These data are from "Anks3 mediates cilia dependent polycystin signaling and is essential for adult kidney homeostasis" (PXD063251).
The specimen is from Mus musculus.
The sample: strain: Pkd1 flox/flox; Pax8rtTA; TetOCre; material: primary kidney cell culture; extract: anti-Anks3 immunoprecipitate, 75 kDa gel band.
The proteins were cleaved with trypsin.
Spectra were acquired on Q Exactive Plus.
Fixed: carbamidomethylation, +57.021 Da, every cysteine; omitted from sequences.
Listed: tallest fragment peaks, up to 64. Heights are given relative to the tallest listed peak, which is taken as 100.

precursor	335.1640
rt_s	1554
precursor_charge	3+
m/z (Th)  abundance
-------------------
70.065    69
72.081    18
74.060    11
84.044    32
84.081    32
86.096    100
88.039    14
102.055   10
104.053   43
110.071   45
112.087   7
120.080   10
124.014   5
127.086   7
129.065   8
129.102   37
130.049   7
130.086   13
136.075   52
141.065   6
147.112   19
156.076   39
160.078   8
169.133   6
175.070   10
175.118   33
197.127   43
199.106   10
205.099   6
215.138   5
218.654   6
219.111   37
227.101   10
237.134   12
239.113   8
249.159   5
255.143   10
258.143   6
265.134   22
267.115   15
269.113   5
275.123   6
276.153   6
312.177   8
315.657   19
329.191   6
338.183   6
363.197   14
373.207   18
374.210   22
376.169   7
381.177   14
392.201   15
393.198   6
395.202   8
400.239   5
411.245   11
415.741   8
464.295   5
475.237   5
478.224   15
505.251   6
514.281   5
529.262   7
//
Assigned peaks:
immonium V 72.081
immonium T 74.060
immonium E-H2O 84.044
immonium L/I 86.096
a1 102.055
immonium M 104.053
immonium H 110.071
y1 156.076
a2 215.138
y2-H2O 237.134
y2 255.143
y4 2+ 265.134
y5 2+ 315.657
int. THH 376.169
y6 2+ 381.177
y3 392.201
int. THHV 475.237
y4 529.262
Peptide candidates: {"ELMTHHVH": "95%"}
Elemental formula: C43H66N14O12S
Calculated monoisotopic mass: 1002.4705 Da
Backbone bonds with an ion: 6 of 7
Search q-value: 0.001
Measured neutral mass: 1002.470 Da
Residues whose order the peaks leave open: E1-L2